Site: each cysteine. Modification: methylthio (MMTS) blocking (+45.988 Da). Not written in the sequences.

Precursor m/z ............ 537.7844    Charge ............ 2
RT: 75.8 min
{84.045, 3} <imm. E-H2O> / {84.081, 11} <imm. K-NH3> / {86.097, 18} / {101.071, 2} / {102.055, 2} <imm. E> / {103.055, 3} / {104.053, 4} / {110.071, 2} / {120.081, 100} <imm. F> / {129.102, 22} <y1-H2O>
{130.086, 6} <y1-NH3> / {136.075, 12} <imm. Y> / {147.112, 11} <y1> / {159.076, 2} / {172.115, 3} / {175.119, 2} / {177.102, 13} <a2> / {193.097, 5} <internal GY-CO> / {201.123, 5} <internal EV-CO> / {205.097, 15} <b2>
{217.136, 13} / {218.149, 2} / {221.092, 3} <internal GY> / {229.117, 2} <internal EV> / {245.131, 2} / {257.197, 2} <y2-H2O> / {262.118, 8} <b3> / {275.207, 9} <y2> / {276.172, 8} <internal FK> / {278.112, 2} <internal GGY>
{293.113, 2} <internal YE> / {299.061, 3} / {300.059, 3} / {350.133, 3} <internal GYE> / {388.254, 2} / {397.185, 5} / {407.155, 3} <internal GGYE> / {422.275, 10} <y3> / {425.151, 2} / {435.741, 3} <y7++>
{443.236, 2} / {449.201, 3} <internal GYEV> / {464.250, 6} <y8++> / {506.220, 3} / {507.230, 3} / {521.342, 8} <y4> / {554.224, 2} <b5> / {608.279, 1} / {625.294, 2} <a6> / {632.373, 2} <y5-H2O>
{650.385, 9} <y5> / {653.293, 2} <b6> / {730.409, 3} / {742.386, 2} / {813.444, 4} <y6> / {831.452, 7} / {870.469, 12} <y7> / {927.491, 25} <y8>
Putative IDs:
  FGGYEVFKK | 99%
Mods: none; Chemical formula: C53H75N11O13; Monoisotopic mass: 1073.5546 Da; Mass error: -0.3 ppm; Intensity explained: 79%; Bond coverage: 8 of 8; Source protein: Mitochondrial phosphate carrier protein (MIR1, P23641); Location: 91-99; Organism: Saccharomyces cerevisiae; Residues the ladder does not order: none

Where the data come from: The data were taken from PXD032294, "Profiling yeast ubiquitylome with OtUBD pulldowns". Sample organism: Saccharomyces cerevisiae. Recorded for this sample: material: whole cell lysate, affinity pulldown eluate; medium: YPD; time: mid-exponential phase. Digest: trypsin. Mass spectrometer used: Q Exactive.